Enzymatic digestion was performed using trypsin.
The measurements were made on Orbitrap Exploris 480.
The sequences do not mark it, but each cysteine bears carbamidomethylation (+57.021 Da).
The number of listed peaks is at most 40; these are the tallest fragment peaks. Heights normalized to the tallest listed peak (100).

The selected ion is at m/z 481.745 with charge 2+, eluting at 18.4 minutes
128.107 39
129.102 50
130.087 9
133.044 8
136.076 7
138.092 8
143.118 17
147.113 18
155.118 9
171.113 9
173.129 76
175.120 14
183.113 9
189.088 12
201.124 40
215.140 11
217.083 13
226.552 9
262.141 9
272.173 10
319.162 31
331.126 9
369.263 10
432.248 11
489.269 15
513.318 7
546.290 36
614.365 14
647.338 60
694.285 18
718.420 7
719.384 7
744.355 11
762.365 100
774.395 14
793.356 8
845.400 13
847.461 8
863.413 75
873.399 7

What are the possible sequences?
VTDTGGLGDK
P(correct): 0.99

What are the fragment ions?
147.113 is y1 | 262.141 is y2 | 319.162 is y3 | 432.248 is y4 | 489.269 is y5 | 546.290 is y6 | 647.338 is y7 | 762.365 is y8 | 863.413 is y9 | 201.124 is b2 | 129.102 is y1-H2O | 130.087 is y1-NH3 | 744.355 is y8-H2O | 845.400 is y9-H2O | 183.113 is b2-H2O | 173.129 is a2 | 143.118 is GL-CO internal | 171.113 is GL internal | 189.088 is TD-CO internal | 217.083 is TD internal | 331.126 is DTGG internal

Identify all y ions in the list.
y1, y2, y3, y4, y5, y6, y7, y8 and y9.

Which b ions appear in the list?
b2.

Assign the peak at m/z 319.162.
That's y3 at m/z 319.162, in other words the last 3 residues (GDK), charge 1+.

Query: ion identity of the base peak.
You are looking at y8 at m/z 762.365, which corresponds to the last 8 residues (DTGGLGDK), charge 1+.